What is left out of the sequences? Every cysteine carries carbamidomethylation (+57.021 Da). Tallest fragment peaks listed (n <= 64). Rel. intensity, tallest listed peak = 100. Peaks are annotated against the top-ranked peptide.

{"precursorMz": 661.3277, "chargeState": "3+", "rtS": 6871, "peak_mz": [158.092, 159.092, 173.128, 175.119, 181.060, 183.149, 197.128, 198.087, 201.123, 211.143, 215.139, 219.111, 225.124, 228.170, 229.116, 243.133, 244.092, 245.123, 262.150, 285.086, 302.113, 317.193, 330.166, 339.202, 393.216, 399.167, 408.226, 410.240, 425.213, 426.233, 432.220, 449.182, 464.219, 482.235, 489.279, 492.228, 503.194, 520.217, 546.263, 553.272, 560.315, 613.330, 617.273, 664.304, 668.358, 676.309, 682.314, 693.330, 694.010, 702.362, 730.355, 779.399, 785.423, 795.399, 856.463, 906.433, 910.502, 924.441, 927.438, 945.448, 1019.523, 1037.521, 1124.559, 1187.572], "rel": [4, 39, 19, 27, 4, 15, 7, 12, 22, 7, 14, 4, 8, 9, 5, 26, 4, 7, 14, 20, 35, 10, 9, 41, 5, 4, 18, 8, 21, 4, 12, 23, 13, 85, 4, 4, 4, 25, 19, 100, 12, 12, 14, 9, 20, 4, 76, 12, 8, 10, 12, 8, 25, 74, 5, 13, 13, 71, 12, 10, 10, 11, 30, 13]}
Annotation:
  175.119 y1+
  262.150 y2+
  425.213 y3+
  482.235 y4+
  553.272 y5+
  682.314 y6+
  795.399 y7+
  924.441 y8+
  1037.521 y9+
  1124.559 y10+
  302.113 b2+
  449.182 b3+
  520.217 b4+
  617.273 b5+
  730.355 b6+
  945.448 b8+
  1187.572 b10+
  158.092 y1-NH3+
  245.123 y2-NH3+
  664.304 y6-H2O+
  906.433 y8-H2O+
  1019.523 y9-H2O+
  927.438 b8-H2O+
  702.362 a6+
  173.128 SL-CO internal
  183.149 PL-CO internal
  201.123 SL internal
  211.143 PL internal
  215.139 LE-CO internal
  219.111 FA internal
  225.124 LE-H2O internal
  243.133 LE internal
  330.166 SLE internal
  339.202 PLQ internal
  410.240 APLQ internal
  426.233 PLQS internal
  668.358 PLQSLE internal
  159.092 immonium W
Best candidate: WDFAPLQSLELEAGYSR
Chance of being right: 99%
Also possible: nothing close
PTMs: none; Formula: C91H132N22O28; Intensity explained: 79%; Bonds covered: 15 of 16; Protein's organism: Escherichia coli; Stretches of unproven order: W1-D2

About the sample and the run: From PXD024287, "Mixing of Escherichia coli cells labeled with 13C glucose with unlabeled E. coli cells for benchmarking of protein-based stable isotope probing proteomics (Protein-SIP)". This sample is of Escherichia coli origin. The sample: strain: K-12; material: cell pellet; medium: M9 minimal medium with glucose. Protease used: trypsin. The measurements used Q Exactive Plus as the mass spectrometer and HCD for fragmentation.